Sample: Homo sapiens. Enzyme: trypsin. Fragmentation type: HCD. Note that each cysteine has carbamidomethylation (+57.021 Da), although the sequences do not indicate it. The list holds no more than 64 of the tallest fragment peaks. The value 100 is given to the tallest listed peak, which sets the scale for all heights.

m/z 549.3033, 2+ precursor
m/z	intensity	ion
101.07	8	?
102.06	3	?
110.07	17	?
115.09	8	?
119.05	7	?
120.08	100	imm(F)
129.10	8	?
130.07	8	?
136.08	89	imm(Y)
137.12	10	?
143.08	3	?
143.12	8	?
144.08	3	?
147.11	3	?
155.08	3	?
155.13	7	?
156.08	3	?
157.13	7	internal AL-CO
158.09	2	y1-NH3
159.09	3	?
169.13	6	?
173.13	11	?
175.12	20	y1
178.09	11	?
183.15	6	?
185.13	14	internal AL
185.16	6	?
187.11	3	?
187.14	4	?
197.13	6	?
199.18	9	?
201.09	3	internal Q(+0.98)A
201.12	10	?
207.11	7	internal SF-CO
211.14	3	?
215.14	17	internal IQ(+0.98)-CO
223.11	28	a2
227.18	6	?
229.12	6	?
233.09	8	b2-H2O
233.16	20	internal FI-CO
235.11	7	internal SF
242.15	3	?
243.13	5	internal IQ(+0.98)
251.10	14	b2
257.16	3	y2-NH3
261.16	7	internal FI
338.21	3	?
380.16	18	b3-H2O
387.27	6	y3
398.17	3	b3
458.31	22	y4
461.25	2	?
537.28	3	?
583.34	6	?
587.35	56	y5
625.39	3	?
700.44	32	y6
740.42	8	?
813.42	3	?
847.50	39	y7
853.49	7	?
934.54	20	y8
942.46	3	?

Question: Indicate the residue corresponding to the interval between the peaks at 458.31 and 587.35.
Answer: The step is 129.04; glutamine (Q) with deamidation has residue mass 129.04 and matches it.

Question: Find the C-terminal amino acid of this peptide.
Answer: R = arginine.

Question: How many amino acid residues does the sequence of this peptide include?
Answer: A total of 9 residues.

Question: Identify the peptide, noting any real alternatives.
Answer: YSFIQ(+0.98)ALVR
Chance of being right: 99%

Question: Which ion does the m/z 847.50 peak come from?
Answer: m/z 847.50 is labelled y7, which refers to the last 7 residues (FIQALVR), charge 1+.